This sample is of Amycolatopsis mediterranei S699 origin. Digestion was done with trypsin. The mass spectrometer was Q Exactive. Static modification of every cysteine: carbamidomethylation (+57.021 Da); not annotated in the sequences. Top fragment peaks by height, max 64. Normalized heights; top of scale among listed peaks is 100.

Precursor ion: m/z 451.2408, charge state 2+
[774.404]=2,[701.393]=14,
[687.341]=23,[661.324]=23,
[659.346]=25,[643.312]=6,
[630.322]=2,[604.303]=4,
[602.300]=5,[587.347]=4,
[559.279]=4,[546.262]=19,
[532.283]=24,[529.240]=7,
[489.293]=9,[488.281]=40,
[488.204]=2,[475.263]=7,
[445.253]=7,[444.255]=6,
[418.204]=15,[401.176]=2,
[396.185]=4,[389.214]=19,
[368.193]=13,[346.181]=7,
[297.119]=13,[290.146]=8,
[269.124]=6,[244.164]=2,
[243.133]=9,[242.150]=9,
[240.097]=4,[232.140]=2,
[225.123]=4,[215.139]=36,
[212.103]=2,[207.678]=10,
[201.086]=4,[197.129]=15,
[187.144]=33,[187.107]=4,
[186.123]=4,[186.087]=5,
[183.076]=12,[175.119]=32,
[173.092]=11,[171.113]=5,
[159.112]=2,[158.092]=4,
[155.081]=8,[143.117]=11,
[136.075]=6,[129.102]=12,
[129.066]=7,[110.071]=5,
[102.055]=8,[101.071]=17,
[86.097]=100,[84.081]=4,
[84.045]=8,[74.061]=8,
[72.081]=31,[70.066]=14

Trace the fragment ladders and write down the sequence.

The 2+ precursor at m/z 451.2408 corresponds to a neutral mass of 900.467 Da.

y series, read from the C-terminus, beginning at water plus a proton (19.018):
y1 175.119: +156.101 = R
y2 290.146: +115.027 = D
y3 389.214: +99.068 = V
y4 488.281: +99.067 = V
y5 587.347: +99.066 = V
y(n) 701.393: +114.046 = maybe N, or G + G
The gap from the last y ion to the whole peptide (MH+) is 200.08, which corresponds to a gap that could be A + E

So far the sequence reads (200.08 Da)(114.046 Da)VVVDR, with masses in place of the unread parts.

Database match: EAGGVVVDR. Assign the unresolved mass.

EA weighs 200.080, for the gap of 200.08.
GG weighs 114.043, for the gap of 114.046.
Total: 900.466 Da calculated, 900.467 Da from the precursor.

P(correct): 90%
Lower-ranked matches: EILQQDR	5%
Assigned peaks for the first candidate:
y1	175.119
y2	290.146
y3	389.214
y4	488.281
y5	587.347
y7	701.393
b2	201.086
y1-17	158.092
b2-18	183.076
b3-18	240.097
b4-18	297.119
b5-18	396.185
a1	102.055
a2	173.092
AGG internal	186.087
immonium V	72.081
immonium E-18	84.045